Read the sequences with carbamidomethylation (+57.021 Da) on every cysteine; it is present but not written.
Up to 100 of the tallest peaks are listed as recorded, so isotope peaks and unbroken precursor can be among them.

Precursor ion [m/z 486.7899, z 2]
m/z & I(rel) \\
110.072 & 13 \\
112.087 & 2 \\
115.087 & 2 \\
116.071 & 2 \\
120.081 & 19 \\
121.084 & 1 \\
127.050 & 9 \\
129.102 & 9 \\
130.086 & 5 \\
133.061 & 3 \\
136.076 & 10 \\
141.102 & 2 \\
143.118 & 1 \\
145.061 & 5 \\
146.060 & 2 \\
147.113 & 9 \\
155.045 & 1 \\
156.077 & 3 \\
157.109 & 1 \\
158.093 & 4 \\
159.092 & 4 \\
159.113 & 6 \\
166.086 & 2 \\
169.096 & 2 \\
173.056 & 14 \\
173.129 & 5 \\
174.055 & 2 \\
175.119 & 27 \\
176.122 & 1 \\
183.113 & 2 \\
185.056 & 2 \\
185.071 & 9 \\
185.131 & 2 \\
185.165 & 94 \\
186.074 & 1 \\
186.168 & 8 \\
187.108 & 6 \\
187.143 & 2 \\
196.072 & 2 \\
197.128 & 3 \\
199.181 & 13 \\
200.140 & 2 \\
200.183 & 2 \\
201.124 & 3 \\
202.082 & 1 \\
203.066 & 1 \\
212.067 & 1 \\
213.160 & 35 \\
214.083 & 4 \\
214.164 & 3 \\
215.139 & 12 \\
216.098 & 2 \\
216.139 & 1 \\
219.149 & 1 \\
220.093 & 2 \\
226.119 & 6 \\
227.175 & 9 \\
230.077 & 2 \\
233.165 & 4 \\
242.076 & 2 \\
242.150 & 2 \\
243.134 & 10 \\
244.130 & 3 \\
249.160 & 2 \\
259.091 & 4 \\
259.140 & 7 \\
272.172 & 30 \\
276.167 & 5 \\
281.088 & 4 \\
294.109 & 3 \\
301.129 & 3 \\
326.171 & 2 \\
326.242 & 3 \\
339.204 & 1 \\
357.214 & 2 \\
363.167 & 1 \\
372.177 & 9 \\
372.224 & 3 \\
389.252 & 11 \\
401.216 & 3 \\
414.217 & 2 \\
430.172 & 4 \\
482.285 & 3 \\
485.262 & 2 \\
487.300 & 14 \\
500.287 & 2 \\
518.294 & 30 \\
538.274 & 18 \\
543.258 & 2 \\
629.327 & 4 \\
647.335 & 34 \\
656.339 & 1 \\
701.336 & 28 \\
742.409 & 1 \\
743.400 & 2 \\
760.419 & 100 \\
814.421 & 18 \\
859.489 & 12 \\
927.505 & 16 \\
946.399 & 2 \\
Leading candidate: LVLEEITR
Confidence: almost certain
Mods: none
Intensity explained: 54%
Backbone bonds with an ion: 7 of 7
Measured neutral mass: 971.565 Da
Assigned peaks:
112.087 → imm R-NH3
157.109 → y1-H2O
158.093 → y1-NH3
175.119 → y1
176.122 → y1 13C
185.165 → a2
186.168 → a2 13C
187.143 → internal-IT-CO
197.128 → internal-IT-H2O
213.160 → b2
214.164 → b2 13C
215.139 → internal-IT
243.134 → internal-LE
259.091 → internal-EE
259.140 → y2-NH3
276.167 → y2
326.242 → b3
372.177 → internal-LEE
372.224 → y3-NH3
389.252 → y3
485.262 → internal-LEEI
500.287 → y4-H2O
518.294 → y4
629.327 → y5-H2O
647.335 → y5
742.409 → y6-H2O
743.400 → y6-NH3
760.419 → y6
859.489 → y7

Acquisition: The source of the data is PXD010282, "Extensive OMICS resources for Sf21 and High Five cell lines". The study's record names Spodoptera frugiperda and Trichoplusia ni. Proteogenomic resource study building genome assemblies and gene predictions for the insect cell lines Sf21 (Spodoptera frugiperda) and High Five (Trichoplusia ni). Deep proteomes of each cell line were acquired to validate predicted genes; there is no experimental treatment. Sample details: strain: Sf21; material: cells; extract: tryptic peptides, high pH reversed-phase prefractionated; method: MaxQuant Andromeda peak list, HCD FTMS. Cleaved with trypsin. Note that fragments of known charge are reported as if singly charged.